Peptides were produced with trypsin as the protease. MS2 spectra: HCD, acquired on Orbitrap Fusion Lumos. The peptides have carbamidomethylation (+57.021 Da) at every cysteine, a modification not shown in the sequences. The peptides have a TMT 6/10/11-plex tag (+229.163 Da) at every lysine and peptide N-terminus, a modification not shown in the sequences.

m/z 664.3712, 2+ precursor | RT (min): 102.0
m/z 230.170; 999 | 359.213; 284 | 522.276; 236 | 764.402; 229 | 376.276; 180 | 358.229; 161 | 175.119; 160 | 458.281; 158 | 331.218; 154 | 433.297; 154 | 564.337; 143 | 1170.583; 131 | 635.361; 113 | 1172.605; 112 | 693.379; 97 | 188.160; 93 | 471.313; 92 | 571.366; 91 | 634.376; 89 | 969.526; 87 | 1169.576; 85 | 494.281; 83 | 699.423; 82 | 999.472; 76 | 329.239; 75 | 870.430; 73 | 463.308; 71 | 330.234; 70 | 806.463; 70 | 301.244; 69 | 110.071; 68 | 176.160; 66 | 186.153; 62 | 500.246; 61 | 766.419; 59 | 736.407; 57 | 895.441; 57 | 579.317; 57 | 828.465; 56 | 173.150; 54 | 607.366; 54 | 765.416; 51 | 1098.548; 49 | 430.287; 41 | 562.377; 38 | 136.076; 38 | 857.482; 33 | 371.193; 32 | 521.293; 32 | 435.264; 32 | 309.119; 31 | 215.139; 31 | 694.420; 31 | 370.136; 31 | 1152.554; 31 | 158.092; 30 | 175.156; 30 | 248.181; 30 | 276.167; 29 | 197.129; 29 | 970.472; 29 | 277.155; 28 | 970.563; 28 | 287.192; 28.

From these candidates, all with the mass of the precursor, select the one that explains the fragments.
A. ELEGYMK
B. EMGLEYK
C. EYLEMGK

Answer: C

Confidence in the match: 99%
Peaks accounted for: imm. Y 136.076 | intact tag 230.170 | a1 331.218 | b1 359.213 | y1 376.276 | y2 433.297 | a2 494.281 | b2 522.276 | y3 564.337 | a3 607.366 | b3 635.361 | y4 693.379 | a4 736.407 | b4 764.402 | y5 806.463 | b5 895.441 | y6 969.526